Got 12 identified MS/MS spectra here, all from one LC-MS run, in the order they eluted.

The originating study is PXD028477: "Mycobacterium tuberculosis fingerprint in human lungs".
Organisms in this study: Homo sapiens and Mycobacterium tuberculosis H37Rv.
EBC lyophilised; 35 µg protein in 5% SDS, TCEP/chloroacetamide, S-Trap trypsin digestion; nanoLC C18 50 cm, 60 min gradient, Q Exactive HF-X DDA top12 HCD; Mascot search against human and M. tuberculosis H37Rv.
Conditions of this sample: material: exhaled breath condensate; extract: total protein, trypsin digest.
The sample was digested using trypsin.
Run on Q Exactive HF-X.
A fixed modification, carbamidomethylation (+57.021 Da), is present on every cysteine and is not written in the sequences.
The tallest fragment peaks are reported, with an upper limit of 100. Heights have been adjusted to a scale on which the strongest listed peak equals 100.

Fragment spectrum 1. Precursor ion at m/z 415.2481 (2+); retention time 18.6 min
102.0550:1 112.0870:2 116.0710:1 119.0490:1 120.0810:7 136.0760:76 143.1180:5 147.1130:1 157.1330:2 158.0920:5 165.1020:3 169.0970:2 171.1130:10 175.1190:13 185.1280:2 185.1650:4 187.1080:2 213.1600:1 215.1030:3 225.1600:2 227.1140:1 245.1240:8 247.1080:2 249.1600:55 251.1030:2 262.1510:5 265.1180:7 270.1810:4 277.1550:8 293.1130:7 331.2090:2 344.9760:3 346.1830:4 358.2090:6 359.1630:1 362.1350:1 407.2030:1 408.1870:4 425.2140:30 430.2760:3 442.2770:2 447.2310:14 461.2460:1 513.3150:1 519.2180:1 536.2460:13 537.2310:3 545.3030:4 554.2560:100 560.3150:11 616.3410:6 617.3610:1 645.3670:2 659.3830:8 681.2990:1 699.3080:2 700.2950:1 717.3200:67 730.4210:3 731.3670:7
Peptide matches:
  VAVITGGGR (90%)
Theoretical neutral mass: 828.4818 Da; Intensity explained: 14%; Cleavages seen: 6 of 8; Observed mass: 828.482 Da
Matched peaks: 447.2310 y5; 175.1190 y1; 560.3150 y6; 171.1130 b2; 659.3830 y7; 158.0920 y1-NH3; 143.1180 a2; 346.1830 y4; 270.1810 b3; 730.4210 y8; 112.0870 Imm-R-NH3

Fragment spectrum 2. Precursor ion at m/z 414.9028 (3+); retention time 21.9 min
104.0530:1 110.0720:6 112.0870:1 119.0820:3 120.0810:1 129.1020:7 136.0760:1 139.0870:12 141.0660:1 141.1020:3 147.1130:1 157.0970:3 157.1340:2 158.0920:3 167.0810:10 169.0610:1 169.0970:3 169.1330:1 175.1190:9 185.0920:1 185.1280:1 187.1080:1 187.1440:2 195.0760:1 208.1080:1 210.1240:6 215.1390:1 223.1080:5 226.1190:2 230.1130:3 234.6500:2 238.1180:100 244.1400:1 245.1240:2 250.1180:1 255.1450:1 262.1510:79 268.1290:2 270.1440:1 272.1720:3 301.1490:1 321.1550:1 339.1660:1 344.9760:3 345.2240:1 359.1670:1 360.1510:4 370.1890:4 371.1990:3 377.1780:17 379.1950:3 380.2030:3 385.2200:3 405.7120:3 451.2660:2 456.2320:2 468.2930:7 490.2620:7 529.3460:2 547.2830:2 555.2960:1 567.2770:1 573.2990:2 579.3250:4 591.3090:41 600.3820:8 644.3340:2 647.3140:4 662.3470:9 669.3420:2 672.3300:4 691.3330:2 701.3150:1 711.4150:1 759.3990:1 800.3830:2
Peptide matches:
  RLDFDKPVPR (90%)
Theoretical neutral mass: 1241.6881 Da; Intensity explained: 8%; Cleavages seen: 6 of 9; Observed mass: 1241.687 Da
Matched peaks: 175.1190 y1; 468.2930 y4; 647.3140 b5; 385.2200 b3; 272.1720 y2; 158.0920 y1-NH3; 234.6500 y4^2; 451.2660 y4-NH3; 120.0810 Imm-F; 112.0870 Imm-R-NH3; 711.4150 y6; 255.1450 y2-NH3
Probably co-isolated: IDDVMNVSGHR/3 at m/z 414.87, with 456.2320 y4; 555.2960 y5; 669.3420 y6; 800.3830 y7

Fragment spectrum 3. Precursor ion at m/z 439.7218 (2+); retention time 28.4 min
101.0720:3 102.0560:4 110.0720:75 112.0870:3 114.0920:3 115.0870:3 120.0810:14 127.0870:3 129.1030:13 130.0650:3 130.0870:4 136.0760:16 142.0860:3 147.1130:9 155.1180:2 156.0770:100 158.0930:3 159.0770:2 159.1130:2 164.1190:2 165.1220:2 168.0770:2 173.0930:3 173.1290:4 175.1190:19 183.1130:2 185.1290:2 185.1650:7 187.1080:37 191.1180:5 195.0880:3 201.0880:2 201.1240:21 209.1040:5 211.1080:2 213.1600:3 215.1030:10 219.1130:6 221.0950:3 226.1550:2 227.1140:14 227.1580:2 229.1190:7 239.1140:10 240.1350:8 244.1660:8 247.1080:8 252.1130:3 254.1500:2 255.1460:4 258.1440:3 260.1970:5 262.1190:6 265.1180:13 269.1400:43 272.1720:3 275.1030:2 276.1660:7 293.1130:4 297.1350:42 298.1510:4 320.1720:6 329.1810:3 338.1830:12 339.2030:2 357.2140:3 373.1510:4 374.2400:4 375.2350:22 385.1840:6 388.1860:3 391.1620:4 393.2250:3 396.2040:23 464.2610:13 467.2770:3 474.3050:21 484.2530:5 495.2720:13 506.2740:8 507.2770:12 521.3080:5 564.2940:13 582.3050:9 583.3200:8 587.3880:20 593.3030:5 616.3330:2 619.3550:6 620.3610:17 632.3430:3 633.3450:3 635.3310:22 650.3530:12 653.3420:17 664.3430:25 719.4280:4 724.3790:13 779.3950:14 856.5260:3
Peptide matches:
  DVAEAFAR (90%)
Theoretical neutral mass: 877.4294 Da; Intensity explained: 14%; Cleavages seen: 5 of 7; Observed mass: 877.429 Da
Matched peaks: 187.1080 a2; 664.3430 y6; 175.1190 y1; 120.0810 Imm-F; 464.2610 y4; 215.1030 b2; 593.3030 y5; 102.0560 Imm-E; 393.2250 y3; 158.0930 y1-NH3; 112.0870 Imm-R-NH3; 258.1440 a3

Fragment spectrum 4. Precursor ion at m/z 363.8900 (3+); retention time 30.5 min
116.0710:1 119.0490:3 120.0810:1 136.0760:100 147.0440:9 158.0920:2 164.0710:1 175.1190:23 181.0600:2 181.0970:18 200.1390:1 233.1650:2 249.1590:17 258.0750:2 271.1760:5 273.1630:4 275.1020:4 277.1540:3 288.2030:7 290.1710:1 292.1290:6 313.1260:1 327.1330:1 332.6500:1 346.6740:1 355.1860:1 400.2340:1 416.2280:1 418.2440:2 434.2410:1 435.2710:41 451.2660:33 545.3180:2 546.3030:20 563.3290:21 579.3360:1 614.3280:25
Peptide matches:
  NLLVAPHGIR (90%)
Theoretical neutral mass: 1088.6455 Da; Intensity explained: 11%; Cleavages seen: 3 of 9; Observed mass: 1088.648 Da
Matched peaks: 175.1190 y1; 288.2030 y2; 271.1760 y2-NH3; 158.0920 y1-NH3; 290.1710 y5^2; 200.1390 a2; 579.3360 y5

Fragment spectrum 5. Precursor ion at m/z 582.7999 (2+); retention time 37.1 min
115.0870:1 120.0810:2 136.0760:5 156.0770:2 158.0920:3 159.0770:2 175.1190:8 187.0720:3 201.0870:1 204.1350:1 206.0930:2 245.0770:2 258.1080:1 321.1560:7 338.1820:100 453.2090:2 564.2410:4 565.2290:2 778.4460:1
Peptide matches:
  DAAEAAYGVIGK (90%)
Theoretical neutral mass: 1163.5823 Da; Intensity explained: 9%; Cleavages seen: 4 of 11; Observed mass: 1163.585 Da
Matched peaks: 136.0760 Imm-Y; 187.0720 b2; 159.0770 a2; 778.4460 y8; 258.1080 b3; 204.1350 y2

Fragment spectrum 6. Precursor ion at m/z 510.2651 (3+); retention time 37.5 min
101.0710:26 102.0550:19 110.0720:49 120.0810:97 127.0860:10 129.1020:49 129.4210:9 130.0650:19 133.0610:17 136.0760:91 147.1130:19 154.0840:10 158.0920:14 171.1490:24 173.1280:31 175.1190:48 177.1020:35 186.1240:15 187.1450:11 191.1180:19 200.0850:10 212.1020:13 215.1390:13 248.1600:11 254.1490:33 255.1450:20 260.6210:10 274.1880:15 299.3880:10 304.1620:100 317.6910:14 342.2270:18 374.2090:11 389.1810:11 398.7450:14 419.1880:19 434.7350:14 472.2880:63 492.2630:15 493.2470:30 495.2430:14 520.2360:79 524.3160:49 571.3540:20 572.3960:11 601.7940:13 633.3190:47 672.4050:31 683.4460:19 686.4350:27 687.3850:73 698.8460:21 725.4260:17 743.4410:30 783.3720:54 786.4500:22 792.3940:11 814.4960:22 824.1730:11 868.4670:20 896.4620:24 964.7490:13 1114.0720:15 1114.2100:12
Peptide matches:
  VVQHDFGLLTDER (99%)
Theoretical neutral mass: 1527.7682 Da; Intensity explained: 38%; Cleavages seen: 7 of 12; Observed mass: 1527.773 Da
Matched peaks: 304.1620 y2; 120.0810 Imm-F; 520.2360 y4; 783.3720 b7; 110.0720 Imm-H; 175.1190 y1; 633.3190 y5; 101.0710 Imm-Q; 896.4620 b8; 171.1490 a2; 868.4670 a8; 102.0550 Imm-E; 419.1880 y3; 158.0920 y1-NH3; 601.7940 y10^2; 260.6210 y4^2

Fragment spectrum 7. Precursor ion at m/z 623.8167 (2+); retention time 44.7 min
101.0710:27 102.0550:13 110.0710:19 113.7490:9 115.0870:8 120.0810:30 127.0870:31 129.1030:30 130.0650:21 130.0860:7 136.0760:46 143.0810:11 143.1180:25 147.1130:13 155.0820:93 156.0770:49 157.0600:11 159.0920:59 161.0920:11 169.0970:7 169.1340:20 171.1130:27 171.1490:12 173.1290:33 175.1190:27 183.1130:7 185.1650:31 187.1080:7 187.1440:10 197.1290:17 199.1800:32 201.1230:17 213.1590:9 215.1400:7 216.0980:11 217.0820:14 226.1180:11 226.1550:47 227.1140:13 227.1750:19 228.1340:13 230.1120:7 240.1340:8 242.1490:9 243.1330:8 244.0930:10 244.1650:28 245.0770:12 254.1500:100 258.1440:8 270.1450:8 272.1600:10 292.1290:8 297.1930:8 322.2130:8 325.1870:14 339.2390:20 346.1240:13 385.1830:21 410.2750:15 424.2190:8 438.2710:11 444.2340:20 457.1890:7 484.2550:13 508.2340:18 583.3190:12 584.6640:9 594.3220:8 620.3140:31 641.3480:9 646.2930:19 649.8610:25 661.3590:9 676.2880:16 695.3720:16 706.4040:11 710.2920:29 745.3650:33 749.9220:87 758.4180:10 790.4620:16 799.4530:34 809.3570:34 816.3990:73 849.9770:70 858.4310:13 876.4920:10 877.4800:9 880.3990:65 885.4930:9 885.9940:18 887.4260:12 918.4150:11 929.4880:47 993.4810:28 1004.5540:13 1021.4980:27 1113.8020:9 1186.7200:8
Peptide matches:
  GPVIAVSDWM[Oxidation]R (99%)
Theoretical neutral mass: 1245.6176 Da; Intensity explained: 36%; Cleavages seen: 7 of 10; Observed mass: 1245.619 Da
Matched peaks: 254.1500 b3; 155.0820 b2; 816.3990 y7-CH4SO; 880.3990 y7; 159.0920 Imm-W; 929.4880 y8-CH4SO; 226.1550 a3; 809.3570 y6; 745.3650 y6-CH4SO; 127.0870 a2; 710.2920 y5; 993.4810 y8; 175.1190 y1; 444.2340 y3-CH4SO; 646.2930 y5-CH4SO; 508.2340 y3; 410.2750 a5; 438.2710 b5; 258.1440 internal-AVS; 240.1340 internal-AVS-H2O
Probably co-isolated: ILYYTGINYK/2 at m/z 624.34, with 147.1130 y1; 227.1750 b2; 424.2190 y3; 594.3220 y5; 695.3720 y6; 858.4310 y7; 1021.4980 y8

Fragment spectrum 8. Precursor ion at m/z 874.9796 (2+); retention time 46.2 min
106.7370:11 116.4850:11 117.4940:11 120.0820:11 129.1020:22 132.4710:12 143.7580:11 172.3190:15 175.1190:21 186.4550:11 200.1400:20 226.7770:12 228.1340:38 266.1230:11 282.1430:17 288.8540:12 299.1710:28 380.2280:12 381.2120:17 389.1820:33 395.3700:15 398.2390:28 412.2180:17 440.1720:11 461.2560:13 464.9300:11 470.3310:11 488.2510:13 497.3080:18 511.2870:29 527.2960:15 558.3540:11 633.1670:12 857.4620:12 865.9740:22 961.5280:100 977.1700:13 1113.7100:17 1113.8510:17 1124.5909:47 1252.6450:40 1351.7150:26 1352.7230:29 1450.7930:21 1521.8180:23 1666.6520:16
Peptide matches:
  QVAVVQYPTLSTSTVR (90%)
Theoretical neutral mass: 1747.9468 Da; Intensity explained: 60%; Cleavages seen: 7 of 15; Observed mass: 1747.945 Da
Matched peaks: 961.5280 y9; 1124.5909 y10; 1252.6450 y11; 228.1340 b2; 389.1820 internal-QYP; 1352.7230 y12 M+1; 299.1710 b3; 398.2390 b4; 1351.7150 y12; 1521.8180 y14; 865.9740 precursor-H2O^2; 1450.7930 y13; 175.1190 y1; 200.1400 a2; 497.3080 b5; 282.1430 b3-NH3; 381.2120 b4-NH3; 488.2510 internal-VQYP; 380.2280 b4-H2O

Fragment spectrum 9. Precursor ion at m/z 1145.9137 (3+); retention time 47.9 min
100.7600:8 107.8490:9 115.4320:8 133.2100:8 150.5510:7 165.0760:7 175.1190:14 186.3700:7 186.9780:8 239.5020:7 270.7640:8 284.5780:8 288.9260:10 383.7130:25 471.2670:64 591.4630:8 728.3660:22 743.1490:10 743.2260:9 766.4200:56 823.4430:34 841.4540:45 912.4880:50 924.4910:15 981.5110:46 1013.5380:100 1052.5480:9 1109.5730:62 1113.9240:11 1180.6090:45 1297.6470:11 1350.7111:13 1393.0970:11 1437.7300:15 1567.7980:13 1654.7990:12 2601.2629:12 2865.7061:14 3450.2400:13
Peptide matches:
  RGDNATLLATPADTGLSQSESGIAGAGTGPPTPGAAR (90%)
Theoretical neutral mass: 3434.7026 Da; Intensity explained: 75%; Cleavages seen: 16 of 36; Observed mass: 3434.719 Da
Matched peaks: 1013.5380 b10; 471.2670 y5; 1109.5730 y13; 766.4200 y8; 912.4880 b9; 981.5110 y11; 841.4540 b8; 1180.6090 y14; 823.4430 y9; 383.7130 y8^2; 728.3660 b7; 924.4910 y10; 1437.7300 y17; 175.1190 y1; 1350.7111 y16; 1567.7980 b16; 1052.5480 y12

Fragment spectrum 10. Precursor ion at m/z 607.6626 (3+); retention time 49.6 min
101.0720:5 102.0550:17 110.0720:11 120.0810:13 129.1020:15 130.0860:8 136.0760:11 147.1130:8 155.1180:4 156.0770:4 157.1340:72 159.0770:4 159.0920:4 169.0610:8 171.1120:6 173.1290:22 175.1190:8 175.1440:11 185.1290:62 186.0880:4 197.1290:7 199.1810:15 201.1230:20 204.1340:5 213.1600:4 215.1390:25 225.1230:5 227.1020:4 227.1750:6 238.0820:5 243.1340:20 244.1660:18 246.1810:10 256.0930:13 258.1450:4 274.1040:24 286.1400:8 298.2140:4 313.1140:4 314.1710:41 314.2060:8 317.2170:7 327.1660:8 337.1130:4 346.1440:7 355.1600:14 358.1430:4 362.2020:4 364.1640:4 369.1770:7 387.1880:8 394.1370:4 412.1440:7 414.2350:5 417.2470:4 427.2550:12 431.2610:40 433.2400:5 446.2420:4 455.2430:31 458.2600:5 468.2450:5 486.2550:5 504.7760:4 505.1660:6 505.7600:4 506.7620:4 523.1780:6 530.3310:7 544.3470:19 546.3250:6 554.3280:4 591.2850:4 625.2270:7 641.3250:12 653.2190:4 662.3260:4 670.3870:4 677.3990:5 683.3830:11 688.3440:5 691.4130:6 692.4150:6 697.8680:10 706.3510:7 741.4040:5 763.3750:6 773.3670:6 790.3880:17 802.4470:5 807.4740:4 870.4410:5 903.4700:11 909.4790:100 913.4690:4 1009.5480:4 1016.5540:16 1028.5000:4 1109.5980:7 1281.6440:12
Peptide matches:
  ALEILGDTVPEHLASAGK (99%)
Theoretical neutral mass: 1819.9680 Da; Intensity explained: 48%; Cleavages seen: 14 of 17; Observed mass: 1819.966 Da
Matched peaks: 909.4790 y9; 157.1340 a2; 185.1290 b2; 314.1710 b3; 455.2430 y9^2; 274.1040 internal-GDT; 102.0550 Imm-E; 129.1020 y1-H2O; 256.0930 internal-GDT-H2O; 427.2550 b4; 641.3250 y13^2; 1281.6440 y13; 110.0720 Imm-H; 683.3830 y7; 697.8680 y14^2; 286.1400 internal-LGD; 130.0860 y1-NH3; 147.1130 y1; 387.1880 internal-LGDT; 1109.5980 y11; 546.3250 y6; 204.1340 y2; 433.2400 y5; 446.2420 y9-H2O^2; 364.1640 internal-PEH; 1009.5480 b10; 362.2020 y4; 504.7760 y10^2; 258.1450 y3-NH3

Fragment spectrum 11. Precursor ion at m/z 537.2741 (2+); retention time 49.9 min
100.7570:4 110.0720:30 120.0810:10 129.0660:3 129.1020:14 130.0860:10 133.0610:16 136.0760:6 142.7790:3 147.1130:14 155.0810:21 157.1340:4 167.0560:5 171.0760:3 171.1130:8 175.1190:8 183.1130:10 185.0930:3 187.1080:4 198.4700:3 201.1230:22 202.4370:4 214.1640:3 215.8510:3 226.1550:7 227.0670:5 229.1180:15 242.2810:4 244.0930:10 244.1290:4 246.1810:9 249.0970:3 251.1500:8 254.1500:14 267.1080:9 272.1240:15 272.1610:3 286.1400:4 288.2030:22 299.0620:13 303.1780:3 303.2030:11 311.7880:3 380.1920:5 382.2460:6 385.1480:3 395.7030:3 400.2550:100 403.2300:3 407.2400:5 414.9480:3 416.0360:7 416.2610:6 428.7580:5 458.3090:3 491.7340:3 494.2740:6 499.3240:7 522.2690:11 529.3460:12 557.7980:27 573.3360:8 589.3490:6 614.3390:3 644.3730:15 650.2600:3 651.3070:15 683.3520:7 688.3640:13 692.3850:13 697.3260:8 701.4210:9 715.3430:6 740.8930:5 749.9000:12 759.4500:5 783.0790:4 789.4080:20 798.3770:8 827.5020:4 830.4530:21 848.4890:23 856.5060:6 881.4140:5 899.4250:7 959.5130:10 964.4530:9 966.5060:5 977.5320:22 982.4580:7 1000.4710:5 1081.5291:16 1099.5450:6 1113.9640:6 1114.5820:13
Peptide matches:
  DQWDLLQR (90%)
Theoretical neutral mass: 1072.5302 Da; Intensity explained: 10%; Cleavages seen: 6 of 7; Observed mass: 1072.534 Da
Matched peaks: 830.4530 y6; 644.3730 y5; 529.3460 y4; 244.0930 b2; 175.1190 y1; 899.4250 b7; 416.2610 y3; 227.0670 b2-NH3; 881.4140 b7-H2O; 303.1780 y2
Probably co-isolated: IDGVLHEFTTVPGVK/3 at m/z 537.96, with 147.1130 y1; 229.1180 b2; 246.1810 y2; 286.1400 b3; 303.2030 y3; 400.2550 y4; 499.3240 y5; 701.4210 y7; 848.4890 y8; 977.5320 y9

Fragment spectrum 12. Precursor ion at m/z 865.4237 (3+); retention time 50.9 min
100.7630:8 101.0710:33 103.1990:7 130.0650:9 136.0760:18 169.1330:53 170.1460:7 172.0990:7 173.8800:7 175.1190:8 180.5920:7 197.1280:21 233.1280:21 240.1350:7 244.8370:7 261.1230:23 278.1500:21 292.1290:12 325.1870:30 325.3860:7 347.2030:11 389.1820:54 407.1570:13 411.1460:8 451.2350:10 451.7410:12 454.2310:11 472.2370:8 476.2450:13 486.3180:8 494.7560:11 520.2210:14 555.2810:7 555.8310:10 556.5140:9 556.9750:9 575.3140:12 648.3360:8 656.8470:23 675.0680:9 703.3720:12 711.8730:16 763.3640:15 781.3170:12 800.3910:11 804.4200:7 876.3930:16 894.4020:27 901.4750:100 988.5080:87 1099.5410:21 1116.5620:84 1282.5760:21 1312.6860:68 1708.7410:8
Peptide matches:
  IGSVDYQMPYQPVQSPTQVEATR (99%)
Theoretical neutral mass: 2593.2483 Da; Intensity explained: 84%; Cleavages seen: 13 of 22; Observed mass: 2593.249 Da
Matched peaks: 901.4750 y8; 988.5080 y9; 1116.5620 y10; 1312.6860 y12; 389.1820 internal-PYQ; 169.1330 internal-PV-CO; 101.0710 Imm-Q; 325.1870 internal-QPV; 894.4020 b8; 656.8470 y12^2; 261.1230 internal-PY; 1099.5410 y10-NH3; 233.1280 internal-PY-CO; 1282.5760 b11; 197.1280 internal-PV; 136.0760 Imm-Y; 876.3930 b8-H2O; 711.8730 y13-H2O^2; 763.3640 b7; 520.2210 internal-YQMP; 407.1570 internal-DYQ; 476.2450 y4; 292.1290 internal-YQ; 575.3140 y5; 703.3720 y6; 451.7410 y8^2 M+1; 454.2310 b5-H2O; 494.7560 y9^2; 347.2030 y3; 451.2350 y8^2; 175.1190 y1; 472.2370 b5; 648.3360 y12-NH3^2; 240.1350 b3-H2O; 555.2810 internal-PTQVE; 804.4200 y7